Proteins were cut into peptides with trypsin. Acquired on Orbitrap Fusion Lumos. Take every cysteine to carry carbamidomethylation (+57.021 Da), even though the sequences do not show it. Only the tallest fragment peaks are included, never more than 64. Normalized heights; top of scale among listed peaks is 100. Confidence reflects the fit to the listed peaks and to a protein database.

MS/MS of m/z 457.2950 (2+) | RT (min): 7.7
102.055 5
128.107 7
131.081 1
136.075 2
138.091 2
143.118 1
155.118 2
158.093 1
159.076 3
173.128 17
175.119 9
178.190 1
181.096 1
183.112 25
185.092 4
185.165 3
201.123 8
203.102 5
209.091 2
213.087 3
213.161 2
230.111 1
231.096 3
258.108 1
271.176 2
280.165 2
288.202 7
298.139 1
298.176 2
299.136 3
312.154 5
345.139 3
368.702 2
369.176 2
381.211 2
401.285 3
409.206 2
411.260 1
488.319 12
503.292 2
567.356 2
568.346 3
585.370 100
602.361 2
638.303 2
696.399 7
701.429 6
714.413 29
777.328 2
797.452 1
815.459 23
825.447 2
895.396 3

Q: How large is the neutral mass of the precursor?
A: Multiplying (m/z − 1.00728) by 2 gives a neutral mass of 912.575 Da.

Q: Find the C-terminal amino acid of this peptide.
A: That is arginine (R).

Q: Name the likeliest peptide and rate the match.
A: KSLPSLLR
How sure: confident

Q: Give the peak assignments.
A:
- 175.119: y1
- 288.202: y2
- 401.285: y3
- 488.319: y4
- 585.370: y5
- 158.093: y1-NH3
- 271.176: y2-NH3
- 567.356: y5-H2O
- 568.346: y5-NH3
- 173.128: int(SL-CO)
- 183.112: int(SL-H2O)
- 185.092: int(PS)
- 201.123: int(SL)
- 280.165: int(SLP-H2O)
- 298.176: int(SLP)
- 411.260: int(LPSL)